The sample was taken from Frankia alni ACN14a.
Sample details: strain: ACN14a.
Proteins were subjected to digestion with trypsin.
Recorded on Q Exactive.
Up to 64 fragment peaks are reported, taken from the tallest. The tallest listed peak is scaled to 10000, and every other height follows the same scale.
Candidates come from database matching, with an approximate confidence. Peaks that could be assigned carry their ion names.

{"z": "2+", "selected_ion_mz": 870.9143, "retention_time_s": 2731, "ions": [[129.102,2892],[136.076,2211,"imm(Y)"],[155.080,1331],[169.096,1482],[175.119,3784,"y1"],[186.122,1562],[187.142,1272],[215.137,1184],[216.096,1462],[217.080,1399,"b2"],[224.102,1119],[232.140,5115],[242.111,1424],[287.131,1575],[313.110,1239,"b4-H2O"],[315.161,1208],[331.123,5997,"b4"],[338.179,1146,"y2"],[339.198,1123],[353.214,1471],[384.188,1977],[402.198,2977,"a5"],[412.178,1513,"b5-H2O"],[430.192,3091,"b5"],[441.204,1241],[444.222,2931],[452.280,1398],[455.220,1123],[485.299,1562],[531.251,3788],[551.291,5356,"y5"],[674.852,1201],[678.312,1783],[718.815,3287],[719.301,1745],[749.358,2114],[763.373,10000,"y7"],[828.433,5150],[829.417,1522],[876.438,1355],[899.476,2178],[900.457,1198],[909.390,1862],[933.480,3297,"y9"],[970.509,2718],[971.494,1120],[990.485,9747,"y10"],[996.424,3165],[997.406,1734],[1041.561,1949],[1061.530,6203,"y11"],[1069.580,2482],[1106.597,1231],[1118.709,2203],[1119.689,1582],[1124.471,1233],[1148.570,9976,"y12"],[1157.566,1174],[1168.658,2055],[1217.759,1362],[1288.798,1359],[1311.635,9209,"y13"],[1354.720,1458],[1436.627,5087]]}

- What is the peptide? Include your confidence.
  {"DTGGVYSAGGLPDAAAYR": "99%"}
Probable co-eluting peptide: SGAAVSVVVAAPGYPAAPR (2+), giving b3 216.10, b4 287.13, y8 828.43, y9 899.48, y10 970.51, y11 1069.58